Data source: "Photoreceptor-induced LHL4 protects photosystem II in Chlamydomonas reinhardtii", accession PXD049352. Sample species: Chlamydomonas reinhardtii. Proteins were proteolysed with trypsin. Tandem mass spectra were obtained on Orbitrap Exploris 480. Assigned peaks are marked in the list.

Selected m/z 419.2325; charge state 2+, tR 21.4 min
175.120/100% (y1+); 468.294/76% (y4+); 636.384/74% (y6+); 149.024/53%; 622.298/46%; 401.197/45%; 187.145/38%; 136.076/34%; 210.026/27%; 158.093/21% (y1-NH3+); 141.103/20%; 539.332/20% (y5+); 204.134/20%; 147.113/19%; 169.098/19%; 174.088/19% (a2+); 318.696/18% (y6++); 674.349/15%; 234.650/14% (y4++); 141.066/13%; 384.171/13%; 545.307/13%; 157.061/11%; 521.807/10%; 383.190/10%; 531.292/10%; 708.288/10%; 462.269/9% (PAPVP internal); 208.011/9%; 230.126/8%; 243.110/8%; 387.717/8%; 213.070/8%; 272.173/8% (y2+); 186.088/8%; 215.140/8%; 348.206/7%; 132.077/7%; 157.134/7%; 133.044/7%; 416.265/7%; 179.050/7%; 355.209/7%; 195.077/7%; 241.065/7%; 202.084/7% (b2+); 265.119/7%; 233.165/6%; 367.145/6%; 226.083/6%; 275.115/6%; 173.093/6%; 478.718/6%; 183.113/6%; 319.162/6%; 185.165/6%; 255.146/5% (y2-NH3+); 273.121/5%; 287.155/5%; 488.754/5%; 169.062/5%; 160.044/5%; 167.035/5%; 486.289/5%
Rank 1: NSPAPVPR (98%)
PTMs: none | Mass error: -0.0 ppm | Explained intensity: 37% | Bond coverage: 5 of 7 | Protein: Uncharacterized protein (CHLRE_14g616700v5, A0A2K3CXM6) | Observed mass: 836.450 Da | Stretches of unproven order: N1-S2, P5-V6